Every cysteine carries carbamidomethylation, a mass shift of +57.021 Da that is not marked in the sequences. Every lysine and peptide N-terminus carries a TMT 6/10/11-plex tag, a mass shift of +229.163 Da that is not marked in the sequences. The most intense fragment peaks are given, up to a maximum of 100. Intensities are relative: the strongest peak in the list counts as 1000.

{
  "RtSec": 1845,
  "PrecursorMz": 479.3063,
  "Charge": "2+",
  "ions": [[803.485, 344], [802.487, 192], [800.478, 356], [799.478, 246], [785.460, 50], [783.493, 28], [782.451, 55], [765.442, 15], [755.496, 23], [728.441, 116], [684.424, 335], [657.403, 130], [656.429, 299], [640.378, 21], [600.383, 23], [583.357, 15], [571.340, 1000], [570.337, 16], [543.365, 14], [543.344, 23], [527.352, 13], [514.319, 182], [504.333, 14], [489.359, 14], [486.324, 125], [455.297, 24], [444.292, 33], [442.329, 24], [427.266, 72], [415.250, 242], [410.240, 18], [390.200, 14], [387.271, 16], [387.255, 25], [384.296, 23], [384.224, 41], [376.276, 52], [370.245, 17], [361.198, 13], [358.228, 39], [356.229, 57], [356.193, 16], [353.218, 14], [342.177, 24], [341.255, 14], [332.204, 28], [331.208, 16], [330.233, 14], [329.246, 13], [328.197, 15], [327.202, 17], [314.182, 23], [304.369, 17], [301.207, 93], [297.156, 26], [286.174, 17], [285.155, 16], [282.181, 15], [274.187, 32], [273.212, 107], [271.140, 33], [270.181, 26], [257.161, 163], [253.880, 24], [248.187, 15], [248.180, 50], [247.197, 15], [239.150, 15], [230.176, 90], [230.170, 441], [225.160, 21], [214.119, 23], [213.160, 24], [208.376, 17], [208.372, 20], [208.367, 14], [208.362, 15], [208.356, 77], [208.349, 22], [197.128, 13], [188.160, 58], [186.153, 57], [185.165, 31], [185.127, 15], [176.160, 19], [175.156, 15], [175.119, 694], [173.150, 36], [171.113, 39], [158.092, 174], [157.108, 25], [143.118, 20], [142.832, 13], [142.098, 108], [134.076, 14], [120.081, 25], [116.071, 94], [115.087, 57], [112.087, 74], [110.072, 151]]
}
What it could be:
- AGGVGLVR (prob. 0.99)
Chemical formula: C39[13C]4H77N12[15N]O11
Calculated monoisotopic mass: 956.5970 Da
Bond coverage: 7 of 7
Protein's organism: Homo sapiens
Fragment assignments: 175.119 -> y1, 274.187 -> y2, 387.271 -> y3, 444.292 -> y4, 543.365 -> y5, 600.383 -> y6, 657.403 -> y7, 301.207 -> b1, 358.228 -> b2, 415.250 -> b3, 514.319 -> b4, 571.340 -> b5, 684.424 -> b6, 783.493 -> b7, 157.108 -> y1-H2O, 158.092 -> y1-NH3, 257.161 -> y2-NH3, 370.245 -> y3-NH3, 427.266 -> y4-NH3, 583.357 -> y6-NH3, 640.378 -> y7-NH3, 273.212 -> a1, 330.233 -> a2, 387.255 -> a3, 486.324 -> a4, 543.344 -> a5, 656.429 -> a6, 755.496 -> a7, 143.118 -> internal GL-CO, 171.113 -> internal GL, 185.165 -> internal LV-CO, 213.160 -> internal LV, 214.119 -> internal GGV, 270.181 -> internal VGL, 271.140 -> internal GGVG, 327.202 -> internal GVGL, 112.087 -> R-NH3 immonium, 230.170 -> whole tag

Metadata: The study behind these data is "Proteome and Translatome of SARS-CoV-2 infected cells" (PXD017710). Organism(s): Homo sapiens. The sample: run type: fraction series; material: cells; fraction: 5. The protease used was trypsin. The measurements used Q Exactive HF as the mass spectrometer and HCD for fragmentation.